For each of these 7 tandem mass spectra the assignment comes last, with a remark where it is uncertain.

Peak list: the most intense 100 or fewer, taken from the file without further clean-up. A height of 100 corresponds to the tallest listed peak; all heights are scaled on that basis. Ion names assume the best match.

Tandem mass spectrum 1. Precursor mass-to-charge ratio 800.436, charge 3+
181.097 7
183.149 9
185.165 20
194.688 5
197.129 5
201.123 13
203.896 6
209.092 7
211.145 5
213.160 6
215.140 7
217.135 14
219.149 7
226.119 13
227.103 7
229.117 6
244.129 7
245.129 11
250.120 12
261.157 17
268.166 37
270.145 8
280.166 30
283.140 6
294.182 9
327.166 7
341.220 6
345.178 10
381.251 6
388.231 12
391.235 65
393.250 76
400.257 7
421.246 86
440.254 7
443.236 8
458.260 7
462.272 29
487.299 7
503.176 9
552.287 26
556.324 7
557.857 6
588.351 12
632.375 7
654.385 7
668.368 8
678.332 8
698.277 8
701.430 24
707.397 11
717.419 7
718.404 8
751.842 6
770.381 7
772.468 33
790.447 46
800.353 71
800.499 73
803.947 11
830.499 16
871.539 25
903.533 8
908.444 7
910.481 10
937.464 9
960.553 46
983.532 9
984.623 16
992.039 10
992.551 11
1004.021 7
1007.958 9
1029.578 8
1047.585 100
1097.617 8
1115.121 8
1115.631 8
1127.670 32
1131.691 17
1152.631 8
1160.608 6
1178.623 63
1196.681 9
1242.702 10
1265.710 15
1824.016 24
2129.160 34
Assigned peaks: 388.231 y4 | 487.299 y5 | 588.351 y6 | 701.430 y7 | 772.468 y8 | 871.539 y9 | 984.623 y10 | 1131.691 y11 | 201.123 b2 | 458.260 b5 | 270.145 b3-H2O | 440.254 b5-H2O | 268.166 internal VAP | 345.178 internal SSVA | 698.277 internal PEENNN
Possible sequences:
1. ISSVAPEENNNLFLVALTVGGVR	highly likely
Share of listed intensity explained: 15% | Bond coverage: 10 of 22 | Residues the ladder does not order: I1-S2, S3-A5, P6-L12, G20-R23

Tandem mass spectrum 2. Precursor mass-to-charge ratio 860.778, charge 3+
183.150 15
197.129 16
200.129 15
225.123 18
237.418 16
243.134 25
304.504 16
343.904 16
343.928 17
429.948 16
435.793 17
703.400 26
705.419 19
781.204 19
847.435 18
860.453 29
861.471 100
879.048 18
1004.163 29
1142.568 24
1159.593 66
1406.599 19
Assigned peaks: 703.400 y7 | 1159.593 y11 | 243.134 b2 | 1142.568 y11-NH3 | 225.123 b2-H2O | 847.435 b7-H2O
Possible sequences:
1. ELLFTNFISDQINNDIDSLAGLK	about even

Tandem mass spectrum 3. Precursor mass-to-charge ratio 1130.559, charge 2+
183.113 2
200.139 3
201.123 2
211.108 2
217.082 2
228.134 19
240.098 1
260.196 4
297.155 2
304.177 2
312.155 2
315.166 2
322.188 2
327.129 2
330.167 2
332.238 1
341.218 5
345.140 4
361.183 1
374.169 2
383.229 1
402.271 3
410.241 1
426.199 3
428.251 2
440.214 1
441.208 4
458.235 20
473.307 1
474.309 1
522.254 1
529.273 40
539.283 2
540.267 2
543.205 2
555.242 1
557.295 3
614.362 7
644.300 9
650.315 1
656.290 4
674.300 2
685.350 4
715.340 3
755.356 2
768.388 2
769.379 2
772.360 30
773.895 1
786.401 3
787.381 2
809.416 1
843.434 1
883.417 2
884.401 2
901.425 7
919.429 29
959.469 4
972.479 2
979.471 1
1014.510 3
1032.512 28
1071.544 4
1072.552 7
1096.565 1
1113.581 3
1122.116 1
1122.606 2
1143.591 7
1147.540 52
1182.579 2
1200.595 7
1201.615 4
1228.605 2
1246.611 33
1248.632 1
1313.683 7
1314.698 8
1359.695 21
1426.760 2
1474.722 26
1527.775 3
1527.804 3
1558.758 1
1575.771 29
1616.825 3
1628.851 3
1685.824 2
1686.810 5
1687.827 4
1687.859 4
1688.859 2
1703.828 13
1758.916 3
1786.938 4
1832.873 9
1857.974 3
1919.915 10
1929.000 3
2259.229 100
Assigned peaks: 361.183 y3 | 458.235 y4 | 529.273 y5 | 644.300 y6 | 715.340 y7 | 772.360 y8 | 919.429 y9 | 1032.512 y10 | 1147.540 y11 | 1246.611 y12 | 1359.695 y13 | 1474.722 y14 | 1575.771 y15 | 1703.828 y16 | 1832.873 y17 | 1919.915 y18 | 228.134 b2 | 341.218 b3 | 428.251 b4 | 557.295 b5 | 685.350 b6 | 786.401 b7 | 901.425 b8 | 1014.510 b9 | 1113.581 b10 | 1228.605 b11 | 1616.825 b15 | 441.208 y4-NH3 | 1558.758 y15-NH3 | 1685.824 y16-H2O | 1686.810 y16-NH3 | 211.108 b2-NH3 | 410.241 b4-H2O | 539.283 b5-H2O | 540.267 b5-NH3 | 768.388 b7-H2O | 769.379 b7-NH3 | 883.417 b8-H2O | 884.401 b8-NH3 | 1096.565 b10-NH3 | 1527.775 b14-H2O | 200.139 a2 | 183.113 internal LS-H2O | 201.123 internal LS | 217.082 internal SE | 297.155 internal NLS-H2O | 312.155 internal LSE-H2O | 315.166 internal NLS | 327.129 internal SEQ-H2O | 330.167 internal LSE | 345.140 internal SEQ | 1687.827 y16-NH3 M+1
Possible sequences:
1. INLSEQTDLVDLFGADAPGER	almost certain
Share of listed intensity explained: 66% | Bond coverage: 17 of 20 | Residues the ladder does not order: I1-N2, G19-R21

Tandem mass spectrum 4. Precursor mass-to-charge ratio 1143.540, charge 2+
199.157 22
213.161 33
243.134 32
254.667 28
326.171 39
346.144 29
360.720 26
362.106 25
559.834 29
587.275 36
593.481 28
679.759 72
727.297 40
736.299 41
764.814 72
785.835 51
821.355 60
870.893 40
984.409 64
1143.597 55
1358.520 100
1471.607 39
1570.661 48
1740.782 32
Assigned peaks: 984.409 b9 | 1358.520 b13 | 679.759 b13++ | 1471.607 b14 | 736.299 b14++ | 1570.661 b15 | 785.835 b15++ | 821.355 b16++ | 1740.782 b17 | 870.893 b17++ | 727.297 b14-H2O++ | 213.161 internal IV | 243.134 internal IE | 346.144 internal DMV
Possible sequences:
1. IC(cam)HGNGDMVDSGDIVAVIETLA	highly likely
Share of listed intensity explained: 65% | Bond coverage: 6 of 21 | Residues the ladder does not order: I1-V9, D10-D13, I18-A22

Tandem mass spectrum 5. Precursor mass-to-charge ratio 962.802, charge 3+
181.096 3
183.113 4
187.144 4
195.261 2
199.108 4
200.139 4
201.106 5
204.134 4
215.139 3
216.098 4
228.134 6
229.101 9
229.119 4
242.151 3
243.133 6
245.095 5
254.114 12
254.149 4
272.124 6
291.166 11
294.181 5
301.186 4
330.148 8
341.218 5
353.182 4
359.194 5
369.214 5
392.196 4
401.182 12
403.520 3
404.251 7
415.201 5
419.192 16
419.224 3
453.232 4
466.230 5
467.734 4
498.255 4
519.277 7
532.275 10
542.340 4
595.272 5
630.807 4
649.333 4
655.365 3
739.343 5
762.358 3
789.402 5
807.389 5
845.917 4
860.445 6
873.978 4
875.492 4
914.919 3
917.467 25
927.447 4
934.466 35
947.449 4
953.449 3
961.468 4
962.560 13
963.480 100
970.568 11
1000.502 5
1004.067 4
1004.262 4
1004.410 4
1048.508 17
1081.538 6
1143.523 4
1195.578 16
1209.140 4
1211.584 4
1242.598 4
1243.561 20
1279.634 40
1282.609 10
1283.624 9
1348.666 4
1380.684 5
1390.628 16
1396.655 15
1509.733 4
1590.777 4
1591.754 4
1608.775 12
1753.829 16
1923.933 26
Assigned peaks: 392.196 y3 | 649.333 y6 | 934.466 y9 | 467.734 y9++ | 1081.538 y10 | 1279.634 y12 | 1380.684 y13 | 1608.775 y15 | 228.134 b2 | 341.218 b3 | 807.389 b7 | 1590.777 y15-H2O | 1591.754 y15-NH3 | 453.232 b4-NH3 | 200.139 a2 | 254.114 internal SSP-H2O | 272.124 internal SSP | 330.148 internal TPM | 359.194 internal TSGI
Possible sequences:
1. QVLEYSSPTATTPMTPTFPSTSGINMK	highly likely
Share of listed intensity explained: 23% | Bond coverage: 10 of 26 | Residues the ladder does not order: Q1-V2, E4-S7, P8-T12, P13-M14, P16-T17, P19-T21, S22-I24, N25-K27

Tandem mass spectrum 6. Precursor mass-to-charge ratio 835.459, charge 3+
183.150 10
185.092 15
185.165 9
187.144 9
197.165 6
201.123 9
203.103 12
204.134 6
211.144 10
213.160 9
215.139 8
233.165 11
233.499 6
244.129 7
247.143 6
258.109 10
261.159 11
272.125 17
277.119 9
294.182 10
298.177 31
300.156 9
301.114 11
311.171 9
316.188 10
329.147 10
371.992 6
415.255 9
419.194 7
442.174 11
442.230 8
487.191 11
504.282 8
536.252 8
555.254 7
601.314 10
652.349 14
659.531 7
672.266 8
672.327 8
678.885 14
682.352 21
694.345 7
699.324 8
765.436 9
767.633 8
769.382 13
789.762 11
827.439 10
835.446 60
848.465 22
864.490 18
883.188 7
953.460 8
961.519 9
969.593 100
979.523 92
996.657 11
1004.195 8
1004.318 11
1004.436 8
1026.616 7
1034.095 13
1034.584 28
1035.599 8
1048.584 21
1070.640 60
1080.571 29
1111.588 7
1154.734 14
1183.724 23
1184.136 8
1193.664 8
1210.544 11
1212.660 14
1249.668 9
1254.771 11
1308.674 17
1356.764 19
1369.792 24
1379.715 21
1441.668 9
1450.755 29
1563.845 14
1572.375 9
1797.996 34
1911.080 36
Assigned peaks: 682.352 y6 | 769.382 y7 | 979.523 y9 | 1080.571 y10 | 1193.664 y11 | 1308.674 y12 | 1379.715 y13 | 1450.755 y14 | 1563.845 y15 | 203.103 b2 | 316.188 b3 | 415.255 b4 | 961.519 y9-H2O | 185.092 b2-H2O | 298.177 b3-H2O | 258.109 internal AEG | 272.125 internal SPS | 300.156 internal VAE | 329.147 internal AEGA
Possible sequences:
1. TTIVVVAEGAIAADLTPISPSDVHK	almost certain
Share of listed intensity explained: 28% | Bond coverage: 12 of 24 | Residues the ladder does not order: V5-A10, P17-I18, P20-K25

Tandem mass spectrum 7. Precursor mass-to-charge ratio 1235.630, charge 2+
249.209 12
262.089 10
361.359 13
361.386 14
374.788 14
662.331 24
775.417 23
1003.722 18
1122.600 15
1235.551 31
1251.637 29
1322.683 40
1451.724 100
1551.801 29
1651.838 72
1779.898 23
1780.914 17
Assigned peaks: 662.331 y5 | 775.417 y6 | 1122.600 y9 | 1251.637 y10 | 1322.683 y11 | 1451.724 y12 | 1651.838 y14 | 1779.898 y15 | 1780.914 y15 M+1
Possible sequences:
1. LIESTFQTVEAEFTVLMENIR	highly likely
Share of listed intensity explained: 71% | Bond coverage: 8 of 20 | Residues the ladder does not order: L1-F6, T8-V9, F13-V15, M17-R21

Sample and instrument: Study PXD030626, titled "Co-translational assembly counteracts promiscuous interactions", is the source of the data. The biological material was derived from Saccharomyces cerevisiae. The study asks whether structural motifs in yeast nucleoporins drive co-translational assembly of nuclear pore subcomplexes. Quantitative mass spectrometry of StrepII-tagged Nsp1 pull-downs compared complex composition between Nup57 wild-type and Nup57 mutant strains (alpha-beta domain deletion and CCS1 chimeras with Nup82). Strep-Tactin affinity pull-down eluates reduced (TCEP), alkylated (IAA), S-trap tryptic digestion, OASIS desalting; nano-LC C18 (50 cm) 90 min gradient, data-dependent HCD on Orbitrap Fusion Lumos. enzyme=trypsin. Acquisition was done on Orbitrap Fusion Lumos. These are deconvoluted peaks, so an ion of higher charge, the precursor included, can appear at its 1+ m/z.